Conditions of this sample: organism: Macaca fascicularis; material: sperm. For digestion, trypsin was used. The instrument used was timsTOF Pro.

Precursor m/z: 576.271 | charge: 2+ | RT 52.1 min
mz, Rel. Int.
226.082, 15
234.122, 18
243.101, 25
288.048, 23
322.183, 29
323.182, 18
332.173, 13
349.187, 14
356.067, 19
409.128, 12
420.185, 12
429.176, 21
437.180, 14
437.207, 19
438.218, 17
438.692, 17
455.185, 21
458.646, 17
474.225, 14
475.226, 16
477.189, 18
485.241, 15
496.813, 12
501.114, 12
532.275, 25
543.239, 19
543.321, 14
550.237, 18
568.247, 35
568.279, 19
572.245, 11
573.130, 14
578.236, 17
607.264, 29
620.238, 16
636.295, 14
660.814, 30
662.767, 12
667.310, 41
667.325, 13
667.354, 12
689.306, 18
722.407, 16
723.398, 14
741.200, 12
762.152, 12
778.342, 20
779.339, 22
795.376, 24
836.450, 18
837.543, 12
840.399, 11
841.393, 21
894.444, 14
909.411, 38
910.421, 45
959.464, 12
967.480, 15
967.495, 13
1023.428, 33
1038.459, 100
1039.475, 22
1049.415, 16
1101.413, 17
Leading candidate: IENQVMDFR, probability 0.99
Mods: none
Calculated monoisotopic mass: 1150.5441 Da
Explained intensity: 25%
Cleavages seen: 7 of 8
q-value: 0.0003
Precursor neutral mass: 1150.527 Da
Specificity: one end was not made by the enzyme
Ions assigned:
y8	1038.459
y7	909.411
y4	568.247
y2	322.183
y6	795.376
y6-NH3	778.342
y3	437.207
y4-H2O	550.237
b4	485.241
y5	667.325
y3-NH3	420.185